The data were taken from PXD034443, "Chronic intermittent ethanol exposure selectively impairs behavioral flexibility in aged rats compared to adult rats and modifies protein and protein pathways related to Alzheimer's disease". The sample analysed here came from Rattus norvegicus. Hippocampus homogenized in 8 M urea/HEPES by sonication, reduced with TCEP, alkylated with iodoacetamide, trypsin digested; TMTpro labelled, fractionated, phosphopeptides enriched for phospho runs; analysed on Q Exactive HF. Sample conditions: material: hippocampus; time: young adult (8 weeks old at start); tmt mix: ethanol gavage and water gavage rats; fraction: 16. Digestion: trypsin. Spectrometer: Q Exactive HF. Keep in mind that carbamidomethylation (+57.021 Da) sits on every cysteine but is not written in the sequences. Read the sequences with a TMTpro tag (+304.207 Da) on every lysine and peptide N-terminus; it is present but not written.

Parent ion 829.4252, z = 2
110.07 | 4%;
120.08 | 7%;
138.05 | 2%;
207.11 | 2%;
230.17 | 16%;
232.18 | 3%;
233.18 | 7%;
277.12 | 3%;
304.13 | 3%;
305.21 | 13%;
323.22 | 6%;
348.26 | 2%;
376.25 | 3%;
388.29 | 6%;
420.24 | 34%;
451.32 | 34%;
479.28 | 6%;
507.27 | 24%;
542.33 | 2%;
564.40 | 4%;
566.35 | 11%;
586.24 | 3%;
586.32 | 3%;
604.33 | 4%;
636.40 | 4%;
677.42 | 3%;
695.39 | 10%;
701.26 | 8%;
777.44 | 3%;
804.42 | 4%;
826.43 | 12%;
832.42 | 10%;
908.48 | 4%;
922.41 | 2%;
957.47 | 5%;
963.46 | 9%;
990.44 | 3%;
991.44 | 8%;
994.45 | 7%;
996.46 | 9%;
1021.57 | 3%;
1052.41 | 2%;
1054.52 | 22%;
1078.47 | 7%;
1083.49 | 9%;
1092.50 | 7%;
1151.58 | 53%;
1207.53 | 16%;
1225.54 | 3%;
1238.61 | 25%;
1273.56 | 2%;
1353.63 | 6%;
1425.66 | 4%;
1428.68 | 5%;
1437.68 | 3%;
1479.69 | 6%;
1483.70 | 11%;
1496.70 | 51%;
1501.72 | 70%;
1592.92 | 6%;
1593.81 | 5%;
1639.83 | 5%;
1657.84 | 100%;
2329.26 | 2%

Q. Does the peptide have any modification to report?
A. No, none.

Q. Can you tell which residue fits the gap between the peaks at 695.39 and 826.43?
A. Delta = 131.04; match: methionine (M) (residue mass 131.04).

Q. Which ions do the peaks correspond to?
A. parent at 1657.84; y7 at 1151.58; b1 at 420.24; y1 at 451.32; y8 at 1238.61; b2 at 507.27; y6 at 1054.52; b8 at 1207.53; cleaved tag at 305.21; y4 at 826.43; y2 at 566.35; b5 at 832.42; y3 at 695.39; b6 at 963.46; int PPMMED at 701.26; b7 at 1092.50; a2 at 479.28; y5 at 957.47; b3 at 604.33; a5 at 804.42; b3-H2O at 586.32; int PPMME at 586.24

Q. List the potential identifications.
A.
#1 DSPPMMEDK, almost certain, 99%